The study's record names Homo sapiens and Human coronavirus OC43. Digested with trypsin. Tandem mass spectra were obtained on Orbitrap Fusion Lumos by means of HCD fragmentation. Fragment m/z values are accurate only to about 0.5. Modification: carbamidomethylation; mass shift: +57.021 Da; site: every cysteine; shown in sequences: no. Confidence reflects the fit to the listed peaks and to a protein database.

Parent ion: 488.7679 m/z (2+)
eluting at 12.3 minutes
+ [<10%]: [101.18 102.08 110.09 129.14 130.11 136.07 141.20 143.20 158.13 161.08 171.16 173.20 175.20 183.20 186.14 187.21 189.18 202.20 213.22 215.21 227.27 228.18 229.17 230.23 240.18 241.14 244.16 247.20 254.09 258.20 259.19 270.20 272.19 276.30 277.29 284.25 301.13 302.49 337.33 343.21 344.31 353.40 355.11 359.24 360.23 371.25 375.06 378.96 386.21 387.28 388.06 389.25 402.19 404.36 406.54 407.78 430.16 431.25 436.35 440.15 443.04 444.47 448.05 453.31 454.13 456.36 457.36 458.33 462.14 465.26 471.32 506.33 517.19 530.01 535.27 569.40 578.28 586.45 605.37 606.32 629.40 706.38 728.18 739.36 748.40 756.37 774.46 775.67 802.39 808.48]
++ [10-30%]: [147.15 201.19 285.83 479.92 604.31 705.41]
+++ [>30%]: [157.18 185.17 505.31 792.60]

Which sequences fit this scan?
ALSTVTQEK
Conf.: confident
Lower-ranked matches: none

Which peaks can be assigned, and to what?
129.14 y1-H2O+, 130.11 y1-NH3+, 147.15 y1+, 157.18 a2+, 185.17 b2+, 258.20 y2-H2O+, 272.19 b3+, 276.30 y2+, 386.21 y3-H2O+, 404.36 y3+, 479.92 prec-H2O++, 505.31 y4+, 506.33 y4+ isotope, 604.31 y5+, 605.37 y5+ isotope, 705.41 y6+, 706.38 y6+ isotope, 774.46 y7-H2O+, 792.60 y7+